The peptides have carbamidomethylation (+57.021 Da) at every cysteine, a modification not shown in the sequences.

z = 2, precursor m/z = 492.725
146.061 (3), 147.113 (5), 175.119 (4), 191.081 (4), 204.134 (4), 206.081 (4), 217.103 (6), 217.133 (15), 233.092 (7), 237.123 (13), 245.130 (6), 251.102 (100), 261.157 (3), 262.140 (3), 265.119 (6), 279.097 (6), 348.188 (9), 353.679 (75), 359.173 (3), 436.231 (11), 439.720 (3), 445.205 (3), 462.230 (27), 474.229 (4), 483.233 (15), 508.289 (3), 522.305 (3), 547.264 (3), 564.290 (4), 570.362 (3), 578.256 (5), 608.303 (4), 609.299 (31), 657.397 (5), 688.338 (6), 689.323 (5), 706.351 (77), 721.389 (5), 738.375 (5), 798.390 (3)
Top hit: DYPFNGSGK, probability 0.99
Modifications: none
Backbone bonds with an ion: 6 of 8
Protein match: Cathepsin W (CTSW, F1MHV4)
Taxon: Bos taurus
Precursor neutral mass: 983.435 Da
Residues the ladder does not order: D1-Y2, G6-S7
Assigned peaks: 147.113 [y1], 204.134 [y2], 217.133 [int. PF-28], 245.130 [int. PF], 251.102 [a2], 279.097 [b2], 348.188 [y4], 353.679 [y7^2], 359.173 [int. PFN], 445.205 [y5-17], 462.230 [y5], 609.299 [y6], 688.338 [y7-18], 689.323 [y7-17], 706.351 [y7]

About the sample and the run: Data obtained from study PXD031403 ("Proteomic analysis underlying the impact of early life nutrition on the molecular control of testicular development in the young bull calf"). The sample was taken from Bos taurus. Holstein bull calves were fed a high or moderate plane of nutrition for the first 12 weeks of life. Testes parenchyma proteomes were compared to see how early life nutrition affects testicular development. Experimental condition: material: testes parenchyma. Enzymatic digestion was performed using trypsin. The measurements used Q Exactive as the mass spectrometer and HCD for fragmentation.